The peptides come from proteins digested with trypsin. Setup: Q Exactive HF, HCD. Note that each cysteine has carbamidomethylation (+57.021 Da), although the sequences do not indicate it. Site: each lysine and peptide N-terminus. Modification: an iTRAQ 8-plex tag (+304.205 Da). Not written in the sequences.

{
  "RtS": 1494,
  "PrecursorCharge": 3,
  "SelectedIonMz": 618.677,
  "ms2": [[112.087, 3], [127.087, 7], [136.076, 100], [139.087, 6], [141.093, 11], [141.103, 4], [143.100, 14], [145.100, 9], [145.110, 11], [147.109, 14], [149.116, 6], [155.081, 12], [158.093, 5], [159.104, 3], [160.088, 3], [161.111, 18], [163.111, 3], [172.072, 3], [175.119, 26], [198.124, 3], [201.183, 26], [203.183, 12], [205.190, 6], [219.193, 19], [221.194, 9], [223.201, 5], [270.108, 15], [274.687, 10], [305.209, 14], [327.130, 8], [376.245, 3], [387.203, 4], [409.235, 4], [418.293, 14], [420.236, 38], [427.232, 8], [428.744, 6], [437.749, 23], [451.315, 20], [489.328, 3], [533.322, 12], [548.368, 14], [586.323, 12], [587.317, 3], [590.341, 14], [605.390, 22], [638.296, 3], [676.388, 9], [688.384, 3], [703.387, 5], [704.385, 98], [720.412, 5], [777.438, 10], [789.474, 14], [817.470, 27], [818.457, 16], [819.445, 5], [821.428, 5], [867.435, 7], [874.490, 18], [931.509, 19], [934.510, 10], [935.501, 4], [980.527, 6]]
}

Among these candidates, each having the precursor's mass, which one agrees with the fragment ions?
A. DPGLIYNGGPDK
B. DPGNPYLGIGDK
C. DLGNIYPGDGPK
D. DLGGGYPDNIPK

C (DLGNIYPGDGPK). Looking at matched b and y ions, we get 4 for A, 2 for B, 14 for C and 8 for D.

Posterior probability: 99%
Interpreted peaks: 127.087 (PG-CO internal) | 136.076 (imm(Y)) | 155.081 (PG internal) | 172.072 (GN internal) | 270.108 (PGD internal) | 274.687 (y2^2) | 305.209 (tag ion) | 327.130 (PGDG internal) | 420.236 (b1) | 428.744 (y6-H2O^2) | 437.749 (y6^2) | 451.315 (y1) | 533.322 (b2) | 548.368 (y2) | 590.341 (b3) | 605.390 (y3) | 676.388 (a4) | 703.387 (y4-NH3) | 704.385 (b4) | 720.412 (y4) | 777.438 (y5) | 789.474 (a5) | 817.470 (b5) | 874.490 (y6) | 980.527 (b6)